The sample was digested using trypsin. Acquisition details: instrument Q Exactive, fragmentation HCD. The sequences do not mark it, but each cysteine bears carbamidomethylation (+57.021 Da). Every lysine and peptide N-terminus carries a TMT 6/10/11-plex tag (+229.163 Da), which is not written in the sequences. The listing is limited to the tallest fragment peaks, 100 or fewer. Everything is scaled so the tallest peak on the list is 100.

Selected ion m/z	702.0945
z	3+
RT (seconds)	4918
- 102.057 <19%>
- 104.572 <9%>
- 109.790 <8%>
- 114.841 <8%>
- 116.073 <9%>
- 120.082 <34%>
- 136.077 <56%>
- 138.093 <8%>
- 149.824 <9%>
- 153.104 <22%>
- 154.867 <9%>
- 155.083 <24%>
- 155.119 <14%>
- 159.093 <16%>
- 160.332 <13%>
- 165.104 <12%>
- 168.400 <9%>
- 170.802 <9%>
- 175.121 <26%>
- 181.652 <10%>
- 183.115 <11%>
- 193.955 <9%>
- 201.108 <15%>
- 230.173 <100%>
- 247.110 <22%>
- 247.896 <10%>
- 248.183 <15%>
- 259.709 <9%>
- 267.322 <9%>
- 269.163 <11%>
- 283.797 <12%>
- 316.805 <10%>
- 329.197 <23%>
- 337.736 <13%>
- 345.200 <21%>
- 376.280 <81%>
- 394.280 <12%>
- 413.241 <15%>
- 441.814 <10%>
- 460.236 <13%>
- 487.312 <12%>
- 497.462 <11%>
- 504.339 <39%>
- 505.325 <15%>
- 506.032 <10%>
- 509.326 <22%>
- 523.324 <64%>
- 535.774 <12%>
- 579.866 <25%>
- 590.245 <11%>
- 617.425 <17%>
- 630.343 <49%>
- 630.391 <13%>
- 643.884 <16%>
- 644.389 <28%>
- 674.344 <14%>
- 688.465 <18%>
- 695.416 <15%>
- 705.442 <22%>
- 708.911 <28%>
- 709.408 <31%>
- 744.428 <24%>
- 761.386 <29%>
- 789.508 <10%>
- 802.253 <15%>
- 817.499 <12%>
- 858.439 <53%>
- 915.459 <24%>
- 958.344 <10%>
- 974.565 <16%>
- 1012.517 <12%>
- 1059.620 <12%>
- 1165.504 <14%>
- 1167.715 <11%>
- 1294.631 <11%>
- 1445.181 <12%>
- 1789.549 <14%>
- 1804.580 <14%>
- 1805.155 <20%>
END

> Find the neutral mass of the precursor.
2103.262 Da = 3 × (m/z − 1.00728).

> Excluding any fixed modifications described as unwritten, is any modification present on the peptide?
Yes, the peptide has deamidation on N1.

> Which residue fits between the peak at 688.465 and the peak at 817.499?
With a residue mass of 129.043, glutamate (E) matches the gap of 129.034.

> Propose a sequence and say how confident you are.
N[Deamidated]KLTELEEALQK, 99%

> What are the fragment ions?
376.280 [y1] | 504.339 [y2] | 617.425 [y3] | 688.465 [y4] | 817.499 [y5] | 345.200 [b1] | 523.324 [b5^2] | 579.866 [b6^2] | 644.389 [b7^2] | 708.911 [b8^2] | 744.428 [b9^2] | 487.312 [y2-17] | 102.057 [imm(E)] | 230.173 [whole tag] | 709.408 [b8^2 M+1]

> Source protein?
Keratin, type II cytoskeletal 5 (Krt5, Q922U2, Mus musculus), residues 424 to 435.

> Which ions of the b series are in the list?
b1, b5, b6, b7, b8 and b9.